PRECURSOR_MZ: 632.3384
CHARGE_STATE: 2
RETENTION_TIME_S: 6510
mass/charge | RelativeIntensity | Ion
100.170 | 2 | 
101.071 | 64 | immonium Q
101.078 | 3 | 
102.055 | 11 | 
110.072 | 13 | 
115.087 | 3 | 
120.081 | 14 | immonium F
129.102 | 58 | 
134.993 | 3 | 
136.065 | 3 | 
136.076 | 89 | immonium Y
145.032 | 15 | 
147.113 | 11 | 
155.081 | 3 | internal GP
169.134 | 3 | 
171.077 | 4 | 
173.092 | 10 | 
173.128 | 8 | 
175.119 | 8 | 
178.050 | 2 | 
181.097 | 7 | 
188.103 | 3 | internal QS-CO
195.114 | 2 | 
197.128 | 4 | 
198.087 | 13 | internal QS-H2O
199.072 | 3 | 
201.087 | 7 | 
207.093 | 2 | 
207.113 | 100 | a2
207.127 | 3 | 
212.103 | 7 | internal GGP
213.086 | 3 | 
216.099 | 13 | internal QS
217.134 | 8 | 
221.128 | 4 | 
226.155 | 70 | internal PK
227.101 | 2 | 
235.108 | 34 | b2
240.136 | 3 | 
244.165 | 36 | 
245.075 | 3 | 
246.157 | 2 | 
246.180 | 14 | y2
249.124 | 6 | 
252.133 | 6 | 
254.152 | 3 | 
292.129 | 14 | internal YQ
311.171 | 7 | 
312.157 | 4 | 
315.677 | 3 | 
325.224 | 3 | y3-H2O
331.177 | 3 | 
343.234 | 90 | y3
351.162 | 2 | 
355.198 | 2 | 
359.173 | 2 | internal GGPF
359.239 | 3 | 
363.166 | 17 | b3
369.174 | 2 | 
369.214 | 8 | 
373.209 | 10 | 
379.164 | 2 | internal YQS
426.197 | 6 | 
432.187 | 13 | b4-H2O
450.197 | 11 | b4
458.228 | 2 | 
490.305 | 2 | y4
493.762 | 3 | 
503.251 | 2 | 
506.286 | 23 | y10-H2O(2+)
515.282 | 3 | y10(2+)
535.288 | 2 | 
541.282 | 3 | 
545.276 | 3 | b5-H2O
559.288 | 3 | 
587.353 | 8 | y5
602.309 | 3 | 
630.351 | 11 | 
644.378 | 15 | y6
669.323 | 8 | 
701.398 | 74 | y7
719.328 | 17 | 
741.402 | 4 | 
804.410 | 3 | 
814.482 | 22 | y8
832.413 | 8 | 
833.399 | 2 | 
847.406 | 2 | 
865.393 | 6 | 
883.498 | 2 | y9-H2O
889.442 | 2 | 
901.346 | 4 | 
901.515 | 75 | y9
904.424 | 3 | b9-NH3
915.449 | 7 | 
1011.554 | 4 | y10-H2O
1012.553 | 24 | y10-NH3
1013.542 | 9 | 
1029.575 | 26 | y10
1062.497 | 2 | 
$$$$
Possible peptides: {"AYQSLGGPFPKV": "99%"}
Intensity explained: 67%; Bond coverage: 9 of 11; Taxon: Mus musculus; Observed mass: 1262.662 Da; Termini: one end was not made by the enzyme; Stretches of unproven order: A1-Y2, K11-V12

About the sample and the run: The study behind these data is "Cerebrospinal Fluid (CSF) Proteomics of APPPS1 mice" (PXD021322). Derived from Mus musculus. Experimental condition: material: cerebrospinal fluid; time: adult. Proteolytic enzyme: trypsin. Spectra were acquired by HCD fragmentation; the instrument was Q Exactive.